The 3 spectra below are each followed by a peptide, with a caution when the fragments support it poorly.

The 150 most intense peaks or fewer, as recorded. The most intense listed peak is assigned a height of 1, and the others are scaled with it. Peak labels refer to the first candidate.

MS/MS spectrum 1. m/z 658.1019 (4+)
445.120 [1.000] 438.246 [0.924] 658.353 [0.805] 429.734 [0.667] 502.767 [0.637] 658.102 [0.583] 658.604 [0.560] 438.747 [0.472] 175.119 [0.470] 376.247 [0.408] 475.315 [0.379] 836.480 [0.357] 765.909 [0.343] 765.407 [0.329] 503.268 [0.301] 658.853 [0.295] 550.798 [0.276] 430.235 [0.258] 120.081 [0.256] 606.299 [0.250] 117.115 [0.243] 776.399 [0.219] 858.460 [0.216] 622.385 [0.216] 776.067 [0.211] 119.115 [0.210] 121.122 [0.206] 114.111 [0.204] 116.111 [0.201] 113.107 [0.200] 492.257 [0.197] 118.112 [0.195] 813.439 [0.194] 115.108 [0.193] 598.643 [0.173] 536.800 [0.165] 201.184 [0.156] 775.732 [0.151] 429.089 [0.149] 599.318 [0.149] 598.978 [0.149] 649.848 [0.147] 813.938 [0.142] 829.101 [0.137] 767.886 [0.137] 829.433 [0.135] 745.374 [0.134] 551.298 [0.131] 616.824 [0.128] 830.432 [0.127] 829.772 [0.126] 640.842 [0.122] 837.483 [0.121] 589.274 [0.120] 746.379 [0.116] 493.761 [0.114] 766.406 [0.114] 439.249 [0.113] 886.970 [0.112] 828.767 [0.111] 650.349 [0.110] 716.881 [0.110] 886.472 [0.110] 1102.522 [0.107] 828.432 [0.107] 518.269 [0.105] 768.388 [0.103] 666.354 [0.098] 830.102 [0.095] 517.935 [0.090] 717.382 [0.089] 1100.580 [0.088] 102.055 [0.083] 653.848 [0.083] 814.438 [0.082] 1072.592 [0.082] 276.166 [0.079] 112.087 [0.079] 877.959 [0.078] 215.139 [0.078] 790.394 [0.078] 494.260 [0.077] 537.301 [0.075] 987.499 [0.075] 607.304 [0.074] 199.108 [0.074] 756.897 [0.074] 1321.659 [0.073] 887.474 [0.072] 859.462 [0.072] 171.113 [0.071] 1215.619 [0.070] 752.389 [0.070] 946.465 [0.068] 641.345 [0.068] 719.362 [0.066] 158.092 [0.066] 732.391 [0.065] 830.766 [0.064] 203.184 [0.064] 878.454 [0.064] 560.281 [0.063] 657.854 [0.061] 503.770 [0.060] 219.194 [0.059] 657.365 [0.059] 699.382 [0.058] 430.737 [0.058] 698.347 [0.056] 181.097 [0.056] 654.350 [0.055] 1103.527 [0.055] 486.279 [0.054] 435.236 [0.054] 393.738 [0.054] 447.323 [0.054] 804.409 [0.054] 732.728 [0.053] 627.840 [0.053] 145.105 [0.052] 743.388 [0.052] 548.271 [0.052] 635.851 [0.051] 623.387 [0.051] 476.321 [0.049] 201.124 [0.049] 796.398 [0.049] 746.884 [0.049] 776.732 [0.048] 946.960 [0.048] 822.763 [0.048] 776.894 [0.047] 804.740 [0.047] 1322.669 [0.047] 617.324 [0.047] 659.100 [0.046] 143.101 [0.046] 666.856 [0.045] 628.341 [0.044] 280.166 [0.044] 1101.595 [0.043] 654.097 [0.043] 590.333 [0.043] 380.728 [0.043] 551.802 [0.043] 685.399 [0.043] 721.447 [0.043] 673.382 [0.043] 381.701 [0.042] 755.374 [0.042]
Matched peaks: 102.055: E immonium; 112.087: R-NH3 immonium; 113.107: tag reporter; 114.111: tag reporter; 115.108: tag reporter; 116.111: tag reporter; 117.115: tag reporter; 118.112: tag reporter; 119.115: tag reporter; 121.122: tag reporter; 158.092: y1-NH3; 171.113: internal PT-CO; 175.119: y1; 181.097: internal PT-H2O; 199.108: internal PT; 201.124: internal TV; 376.247: b1; 381.701: y6++; 429.734: y7-NH3++; 430.235: y7-NH3++ 13C; 430.737: y7-NH3++ 13C2; 435.236: y3; 438.246: y7++; 438.747: y7++ 13C; 439.249: y7++ 13C2; 447.323: a2; 475.315: b2; 476.321: b2 13C; 492.257: y4; 493.761: y8-H2O++; 494.260: y8-H2O++ 13C; 502.767: y8++; 503.268: y8++ 13C; 503.770: y8++ 13C2; 560.281: y9++; 589.274: y5-NH3; 606.299: y5; 607.304: y5 13C; 616.824: y10++; 617.324: y10++ 13C; 622.385: b3; 623.387: b3 13C; 653.848: p-NH3++++; 654.097: p-NH3++++ 13C; 654.350: p-NH3++++ 13C2; 658.102: p++++; 658.353: p++++ 13C; 658.604: p++++ 13C2; 658.853: p++++ 13C3; 666.354: y11++; 666.856: y11++ 13C; 716.881: y12++; 717.382: y12++ 13C; 721.447: b4; 745.374: y6-NH3; 746.379: y6-NH3 13C; 756.897: y13-NH3++; 765.407: y13++; 765.909: y13++ 13C; 766.406: y13++ 13C2; 858.460: b5; 859.462: b5 13C; 877.959: y15-NH3++; 878.454: y15-NH3++ 13C; 886.472: y15++; 886.970: y15++ 13C; 887.474: y15++ 13C2; 946.465: y16-NH3++; 946.960: y16-NH3++ 13C; 987.499: y8-NH3; 1072.592: a7; 1100.580: b7; 1101.595: b7 13C; 1102.522: y9-NH3; 1103.527: y9-NH3 13C; 1215.619: y10-NH3
Best hit: [+304.2054]-AVFVDLEPTVIDEIRNGPYR with a sodium ion in place of a proton (+21.982 Da) (unlocalised)
How sure: good, 90%

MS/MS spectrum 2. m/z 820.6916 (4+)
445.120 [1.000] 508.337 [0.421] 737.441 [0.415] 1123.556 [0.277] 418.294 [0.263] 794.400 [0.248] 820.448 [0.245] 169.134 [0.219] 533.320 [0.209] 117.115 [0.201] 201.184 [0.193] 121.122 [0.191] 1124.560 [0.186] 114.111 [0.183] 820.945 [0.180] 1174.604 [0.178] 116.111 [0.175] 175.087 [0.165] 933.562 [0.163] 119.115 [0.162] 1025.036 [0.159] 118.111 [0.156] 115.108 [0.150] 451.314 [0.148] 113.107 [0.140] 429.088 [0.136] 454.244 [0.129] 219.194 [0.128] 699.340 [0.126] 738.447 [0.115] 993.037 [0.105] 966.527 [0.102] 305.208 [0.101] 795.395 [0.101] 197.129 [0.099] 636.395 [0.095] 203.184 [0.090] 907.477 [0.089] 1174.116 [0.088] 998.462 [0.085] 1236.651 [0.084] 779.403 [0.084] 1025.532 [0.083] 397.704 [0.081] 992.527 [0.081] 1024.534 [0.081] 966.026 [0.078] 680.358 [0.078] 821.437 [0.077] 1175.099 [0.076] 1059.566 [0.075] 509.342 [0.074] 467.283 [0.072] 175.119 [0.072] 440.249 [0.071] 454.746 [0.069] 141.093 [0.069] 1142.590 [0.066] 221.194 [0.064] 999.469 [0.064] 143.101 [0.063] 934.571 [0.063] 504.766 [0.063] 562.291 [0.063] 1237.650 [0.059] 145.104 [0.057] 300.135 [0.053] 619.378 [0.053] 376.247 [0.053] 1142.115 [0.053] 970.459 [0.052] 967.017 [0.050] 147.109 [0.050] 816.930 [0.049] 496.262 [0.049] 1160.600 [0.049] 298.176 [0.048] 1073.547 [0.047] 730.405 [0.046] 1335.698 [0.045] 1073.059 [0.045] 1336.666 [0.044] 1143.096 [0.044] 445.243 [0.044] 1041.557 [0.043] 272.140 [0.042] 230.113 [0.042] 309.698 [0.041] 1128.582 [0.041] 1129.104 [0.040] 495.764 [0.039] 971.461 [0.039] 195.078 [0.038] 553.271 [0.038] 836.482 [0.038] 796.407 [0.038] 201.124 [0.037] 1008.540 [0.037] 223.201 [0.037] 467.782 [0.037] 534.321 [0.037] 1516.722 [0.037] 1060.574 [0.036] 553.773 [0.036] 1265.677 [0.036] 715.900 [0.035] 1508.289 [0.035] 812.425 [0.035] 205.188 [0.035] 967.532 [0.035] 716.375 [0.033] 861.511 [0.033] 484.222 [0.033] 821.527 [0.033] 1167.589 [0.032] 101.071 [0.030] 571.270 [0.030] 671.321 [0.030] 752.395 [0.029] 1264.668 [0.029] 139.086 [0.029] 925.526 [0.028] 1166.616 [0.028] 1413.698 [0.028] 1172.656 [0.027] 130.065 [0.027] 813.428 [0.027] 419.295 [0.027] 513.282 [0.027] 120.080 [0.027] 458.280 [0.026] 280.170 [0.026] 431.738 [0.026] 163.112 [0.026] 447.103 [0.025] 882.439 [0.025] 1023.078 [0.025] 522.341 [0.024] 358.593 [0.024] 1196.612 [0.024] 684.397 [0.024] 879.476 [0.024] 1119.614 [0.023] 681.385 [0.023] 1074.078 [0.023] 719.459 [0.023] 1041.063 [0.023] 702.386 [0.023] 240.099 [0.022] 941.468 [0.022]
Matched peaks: 101.071: Q immonium; 113.107: tag reporter; 114.111: tag reporter; 115.108: tag reporter; 116.111: tag reporter; 117.115: tag reporter; 118.111: tag reporter; 119.115: tag reporter; 121.122: tag reporter; 298.176: internal PVT; 305.208: tag ion; 418.294: b1; 419.295: b1 13C; 451.314: y1; 458.280: y6-H2O++; 467.283: y6++; 467.782: y6++ 13C; 508.337: y2; 509.342: y2 13C; 513.282: internal LQRD; 533.320: b2; 534.321: b2 13C; 619.378: y3-NH3; 636.395: y3; 680.358: b3; 716.375: y22++++; 730.405: b4-CH4SO; 737.441: y4; 738.447: y4 13C; 752.395: y10++; 794.400: b4; 795.395: b4 13C; 796.407: b4 13C2; 879.476: a5; 907.477: b5; 933.562: y6; 934.571: y6 13C; 966.026: y14++; 966.527: y14++ 13C; 967.017: b14++; 967.532: b14++ 13C; 1008.540: b6; 1024.534: b15++; 1025.036: b15++ 13C; 1025.532: b15++ 13C2; 1059.566: b7-CH4SO; 1060.574: b7-CH4SO 13C; 1073.059: b16++; 1073.547: b16++ 13C; 1123.556: b7; 1124.560: b7 13C; 1172.656: b8-CH4SO; 1174.116: b17++; 1174.604: b17++ 13C; 1175.099: b17++ 13C2; 1236.651: b8; 1237.650: b8 13C
Best hit: [+304.2054]-IDM[+15.9949]NLTDLLGELQRDPW[+15.9949]PVTQGK[+304.2054]
How sure: fair, 75%
Competing matches: [+304.2054]-IDM[+15.9949]NLTDLLGELQRDP[+15.9949]WPVTQGK[+304.2054], speculative, 15%

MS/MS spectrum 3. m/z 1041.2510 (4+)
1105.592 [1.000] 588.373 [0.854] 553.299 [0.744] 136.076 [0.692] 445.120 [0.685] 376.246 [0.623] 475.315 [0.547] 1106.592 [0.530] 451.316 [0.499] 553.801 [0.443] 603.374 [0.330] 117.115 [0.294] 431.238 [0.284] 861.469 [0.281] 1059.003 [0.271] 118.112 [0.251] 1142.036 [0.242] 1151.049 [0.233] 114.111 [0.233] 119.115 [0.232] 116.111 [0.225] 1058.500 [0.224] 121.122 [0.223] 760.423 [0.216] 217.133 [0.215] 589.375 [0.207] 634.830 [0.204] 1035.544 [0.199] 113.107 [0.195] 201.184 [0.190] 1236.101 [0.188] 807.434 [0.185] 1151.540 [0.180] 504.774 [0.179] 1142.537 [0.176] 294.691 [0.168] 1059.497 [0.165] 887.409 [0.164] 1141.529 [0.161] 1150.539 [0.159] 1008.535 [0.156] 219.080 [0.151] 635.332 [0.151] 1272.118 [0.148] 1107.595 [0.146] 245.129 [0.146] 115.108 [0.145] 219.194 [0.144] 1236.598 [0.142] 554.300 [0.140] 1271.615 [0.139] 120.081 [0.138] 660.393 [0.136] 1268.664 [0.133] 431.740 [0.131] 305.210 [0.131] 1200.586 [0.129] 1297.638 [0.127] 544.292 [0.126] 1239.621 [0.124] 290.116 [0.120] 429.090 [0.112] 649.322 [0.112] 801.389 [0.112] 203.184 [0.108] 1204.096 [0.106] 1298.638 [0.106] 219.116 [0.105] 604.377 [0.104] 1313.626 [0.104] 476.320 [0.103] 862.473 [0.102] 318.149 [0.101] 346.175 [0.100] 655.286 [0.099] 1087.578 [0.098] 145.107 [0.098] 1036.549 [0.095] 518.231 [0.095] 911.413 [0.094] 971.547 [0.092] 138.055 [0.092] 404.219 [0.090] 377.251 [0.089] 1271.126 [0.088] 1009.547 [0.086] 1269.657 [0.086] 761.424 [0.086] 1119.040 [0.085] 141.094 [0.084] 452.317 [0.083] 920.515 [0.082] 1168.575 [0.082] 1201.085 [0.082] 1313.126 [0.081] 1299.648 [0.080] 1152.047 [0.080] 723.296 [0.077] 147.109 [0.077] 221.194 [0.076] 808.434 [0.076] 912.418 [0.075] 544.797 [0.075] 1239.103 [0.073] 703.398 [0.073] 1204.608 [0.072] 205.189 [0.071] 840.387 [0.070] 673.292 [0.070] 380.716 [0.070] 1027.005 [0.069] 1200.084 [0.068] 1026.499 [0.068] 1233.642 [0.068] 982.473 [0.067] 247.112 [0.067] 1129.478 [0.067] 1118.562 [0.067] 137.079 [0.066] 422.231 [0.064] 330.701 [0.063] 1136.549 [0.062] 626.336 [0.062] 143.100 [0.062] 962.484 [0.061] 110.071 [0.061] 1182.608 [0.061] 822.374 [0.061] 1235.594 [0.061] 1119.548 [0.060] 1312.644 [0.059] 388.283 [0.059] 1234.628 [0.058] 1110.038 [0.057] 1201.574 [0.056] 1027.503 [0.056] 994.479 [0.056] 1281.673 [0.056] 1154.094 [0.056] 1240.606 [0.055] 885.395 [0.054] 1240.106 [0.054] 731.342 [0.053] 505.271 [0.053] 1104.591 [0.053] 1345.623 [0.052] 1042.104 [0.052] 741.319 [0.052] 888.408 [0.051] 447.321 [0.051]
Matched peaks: 110.071: H immonium; 113.107: tag reporter; 114.111: tag reporter; 115.108: tag reporter; 116.111: tag reporter; 117.115: tag reporter; 118.112: tag reporter; 119.115: tag reporter; 121.122: tag reporter; 136.076: Y immonium; 137.079: Y immonium 13C; 217.133: internal PF-CO; 245.129: internal PF; 294.691: y2++; 305.210: tag ion; 318.149: internal GM[+15.9949]L; 346.175: internal PFT; 376.246: b1; 377.251: b1 13C; 380.716: y4++; 422.231: y5-H2O++; 431.238: y5++; 431.740: y5++ 13C; 447.321: a2; 451.316: y1; 452.317: y1 13C; 475.315: b2; 476.320: b2 13C; 504.774: y6++; 505.271: y6++ 13C; 544.292: y7-H2O++; 544.797: y7-H2O++ 13C; 553.299: y7++; 553.801: y7++ 13C; 554.300: y7++ 13C2; 588.373: y2; 589.375: y2 13C; 603.374: b3; 604.377: b3 13C; 634.830: y8++; 635.332: y8++ 13C; 655.286: internal PFTGDH; 660.393: b4; 703.398: y3; 760.423: y4; 761.424: y4 13C; 801.389: y11++; 807.434: b5; 808.434: b5 13C; 861.469: y5; 862.473: y5 13C; 920.515: b6; 971.547: b7-CH4SO; 1008.535: y6; 1009.547: y6 13C; 1035.544: b7; 1036.549: b7 13C; 1087.578: y7-H2O; 1105.592: y7; 1106.592: y7 13C; 1107.595: y7 13C2; 1182.608: b8; 1233.642: b9-CH4SO; 1234.628: b9-CH4SO 13C; 1268.664: y8; 1269.657: a9; 1297.638: b9; 1298.638: b9 13C; 1299.648: b9 13C2
Best hit: [+304.2054]-AVQGM[+15.9949]LDFDYVC[+57.0215]SRDEPSVAAM[+31.9898]VYPFTGDHK[+304.2054]
How sure: fair, 75%

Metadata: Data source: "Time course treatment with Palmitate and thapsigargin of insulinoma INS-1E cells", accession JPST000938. The origin of the sample is Rattus rattus. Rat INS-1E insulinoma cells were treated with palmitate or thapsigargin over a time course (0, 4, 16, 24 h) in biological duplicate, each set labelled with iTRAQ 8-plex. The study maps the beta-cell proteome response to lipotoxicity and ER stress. The proteins had been digested by trypsin. Measured on LTQ Orbitrap Velos (HCD).